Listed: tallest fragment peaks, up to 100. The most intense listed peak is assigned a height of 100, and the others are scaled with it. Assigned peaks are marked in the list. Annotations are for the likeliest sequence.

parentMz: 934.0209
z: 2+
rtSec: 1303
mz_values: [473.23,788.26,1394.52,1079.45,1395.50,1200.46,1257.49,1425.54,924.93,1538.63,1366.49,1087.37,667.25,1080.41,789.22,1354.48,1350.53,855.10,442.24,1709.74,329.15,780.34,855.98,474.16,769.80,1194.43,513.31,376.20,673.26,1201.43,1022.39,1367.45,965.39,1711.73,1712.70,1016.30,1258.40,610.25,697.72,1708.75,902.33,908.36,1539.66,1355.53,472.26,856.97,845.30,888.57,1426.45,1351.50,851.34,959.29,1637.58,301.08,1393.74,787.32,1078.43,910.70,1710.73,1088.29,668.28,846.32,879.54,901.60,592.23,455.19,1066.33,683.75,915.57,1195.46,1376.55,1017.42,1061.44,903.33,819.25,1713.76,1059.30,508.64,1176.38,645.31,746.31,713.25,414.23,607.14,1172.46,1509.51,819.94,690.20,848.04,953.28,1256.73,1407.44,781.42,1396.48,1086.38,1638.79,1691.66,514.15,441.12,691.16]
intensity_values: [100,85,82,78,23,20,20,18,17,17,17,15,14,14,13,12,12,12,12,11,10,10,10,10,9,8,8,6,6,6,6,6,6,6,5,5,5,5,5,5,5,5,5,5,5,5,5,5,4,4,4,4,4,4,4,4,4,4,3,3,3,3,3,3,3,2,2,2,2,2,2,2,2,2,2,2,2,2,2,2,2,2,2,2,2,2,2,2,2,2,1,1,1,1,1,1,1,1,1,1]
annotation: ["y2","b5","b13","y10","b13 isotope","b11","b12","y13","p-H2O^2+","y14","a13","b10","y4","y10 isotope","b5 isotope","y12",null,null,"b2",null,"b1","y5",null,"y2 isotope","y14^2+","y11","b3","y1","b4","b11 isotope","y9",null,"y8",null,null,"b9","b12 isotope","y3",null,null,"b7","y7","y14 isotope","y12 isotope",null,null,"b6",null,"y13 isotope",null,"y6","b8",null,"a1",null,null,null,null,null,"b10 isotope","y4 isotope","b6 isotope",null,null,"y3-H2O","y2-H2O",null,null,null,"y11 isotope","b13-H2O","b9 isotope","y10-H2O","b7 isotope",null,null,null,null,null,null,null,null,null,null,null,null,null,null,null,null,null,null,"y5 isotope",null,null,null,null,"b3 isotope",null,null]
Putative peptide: (tmt)-VIAC(cam)DGGGGALGHPK(tmt), 99%
Backbone bonds with an ion: 14 of 14
Protein match: NADH dehydrogenase [ubiquinone] iron-sulfur protein 6, mitochondrial (NDUFS6, O75380)
Neutral mass: 1866.027 Da
Order not fixed by the main ion series: none

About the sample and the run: Organism of origin: Homo sapiens. The protease here was trypsin. Acquisition details: instrument Orbitrap Fusion Lumos, fragmentation CID. MS2 resolution: low (0.5 m/z tolerance).